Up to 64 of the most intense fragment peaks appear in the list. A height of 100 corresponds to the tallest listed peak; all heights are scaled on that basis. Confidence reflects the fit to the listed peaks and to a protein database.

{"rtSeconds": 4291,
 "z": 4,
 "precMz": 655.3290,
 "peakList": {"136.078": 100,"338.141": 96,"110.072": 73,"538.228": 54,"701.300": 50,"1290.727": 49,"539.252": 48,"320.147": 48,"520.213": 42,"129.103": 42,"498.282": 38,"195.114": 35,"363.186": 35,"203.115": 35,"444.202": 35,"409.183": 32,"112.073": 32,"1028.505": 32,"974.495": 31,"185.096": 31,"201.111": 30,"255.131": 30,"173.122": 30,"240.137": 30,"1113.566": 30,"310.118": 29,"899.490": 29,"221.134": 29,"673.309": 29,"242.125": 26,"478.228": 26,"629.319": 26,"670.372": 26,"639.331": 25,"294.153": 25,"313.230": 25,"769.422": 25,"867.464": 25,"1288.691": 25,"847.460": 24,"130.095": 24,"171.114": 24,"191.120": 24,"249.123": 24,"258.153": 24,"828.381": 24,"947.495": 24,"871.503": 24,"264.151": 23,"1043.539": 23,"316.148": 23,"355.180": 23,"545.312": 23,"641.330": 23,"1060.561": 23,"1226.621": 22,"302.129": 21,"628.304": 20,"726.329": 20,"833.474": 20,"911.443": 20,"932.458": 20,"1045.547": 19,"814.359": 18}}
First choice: EAHAEYLTSLGASDIIDRAELSEK
Confidence in the match: 90%
Modifications: none
Chemical formula: C112H180N30O42
Cleavages seen: 9 of 23
Taxon: Corynebacterium glutamicum
Observed mass: 2617.287 Da
Order not fixed by the main ion series: E1-H3, T8-S13, D14-I15, D17-L21, S22-K24
Peak assignments: Imm-H 110.072, y1-H2O 129.103, Imm-Y 136.078, y5-H2O++ 294.153, int SDI 316.148, b3 338.141, y3 363.186, b4 409.183, b5-H2O 520.213, b5 538.228, b6 701.300, b7 814.359, y8 947.495, y9-NH3 1043.539, y9 1060.561, y11 1288.691

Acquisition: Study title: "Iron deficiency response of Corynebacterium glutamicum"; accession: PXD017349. Sample from Corynebacterium glutamicum ATCC 13032. Recorded for this sample: strain: ATCC 13032; genotype: wild type; material: cells; medium: glucose minimal medium; time: late exponential phase; treatment: regular iron; dose: 36 µM iron. enzyme=trypsin. Instrument: TripleTOF 6600.